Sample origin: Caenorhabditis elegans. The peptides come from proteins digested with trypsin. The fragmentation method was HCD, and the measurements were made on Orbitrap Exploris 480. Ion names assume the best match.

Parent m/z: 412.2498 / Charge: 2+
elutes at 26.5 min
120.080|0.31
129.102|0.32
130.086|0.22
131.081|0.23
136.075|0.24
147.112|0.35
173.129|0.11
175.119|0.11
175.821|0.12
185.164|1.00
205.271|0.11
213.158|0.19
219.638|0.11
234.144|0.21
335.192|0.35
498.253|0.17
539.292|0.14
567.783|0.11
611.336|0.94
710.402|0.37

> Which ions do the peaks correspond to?
147.112: y1 | 234.144: y2 | 335.192: y3 | 498.253: y4 | 611.336: y5 | 710.402: y6 | 213.158: b2 | 129.102: y1-H2O | 130.086: y1-NH3 | 185.164: a2 | 136.075: immonium Y

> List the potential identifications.
LVLYTSK
Confidence in the match: confident, 99%

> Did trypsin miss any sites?
None.

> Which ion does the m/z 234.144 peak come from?
The peak at m/z 234.144 belongs to y2, i.e. the last 2 residues (SK), charge 1+.

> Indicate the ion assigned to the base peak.
Ion a2 is the peak at m/z 185.164: the first 2 residues (LV), charge 1+, minus CO.